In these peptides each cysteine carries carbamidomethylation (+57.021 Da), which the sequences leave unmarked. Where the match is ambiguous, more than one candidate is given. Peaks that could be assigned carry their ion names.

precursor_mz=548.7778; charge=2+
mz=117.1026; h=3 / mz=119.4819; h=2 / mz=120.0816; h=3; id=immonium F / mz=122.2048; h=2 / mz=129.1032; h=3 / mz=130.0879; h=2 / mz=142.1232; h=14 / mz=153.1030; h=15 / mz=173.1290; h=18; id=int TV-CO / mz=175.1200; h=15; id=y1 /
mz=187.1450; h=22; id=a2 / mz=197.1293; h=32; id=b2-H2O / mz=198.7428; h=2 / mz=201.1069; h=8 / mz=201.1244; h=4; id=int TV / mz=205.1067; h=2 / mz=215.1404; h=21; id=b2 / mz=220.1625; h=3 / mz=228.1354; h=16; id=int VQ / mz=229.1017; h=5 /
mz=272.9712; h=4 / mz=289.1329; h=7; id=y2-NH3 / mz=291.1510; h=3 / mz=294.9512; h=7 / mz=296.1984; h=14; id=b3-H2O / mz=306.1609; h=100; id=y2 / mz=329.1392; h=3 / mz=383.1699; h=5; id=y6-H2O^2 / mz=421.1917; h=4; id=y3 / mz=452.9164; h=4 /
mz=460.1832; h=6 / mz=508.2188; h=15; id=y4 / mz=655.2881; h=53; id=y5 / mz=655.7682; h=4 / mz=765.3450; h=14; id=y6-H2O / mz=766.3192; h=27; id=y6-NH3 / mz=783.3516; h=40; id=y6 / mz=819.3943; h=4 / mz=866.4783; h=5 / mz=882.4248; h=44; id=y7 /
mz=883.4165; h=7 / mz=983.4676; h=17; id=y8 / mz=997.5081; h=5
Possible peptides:
* ITVQFSDMR 99%
Modifications: none
Elemental formula: C47H77N13O15S
Mass error: +2.5 ppm
Intensity explained: 81%
Cleavages seen: 8 of 8
Observed mass: 1095.541 Da
Stretches of unproven order: none

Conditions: Derived from Homo sapiens. Protease used: trypsin. Fragmentation = HCD.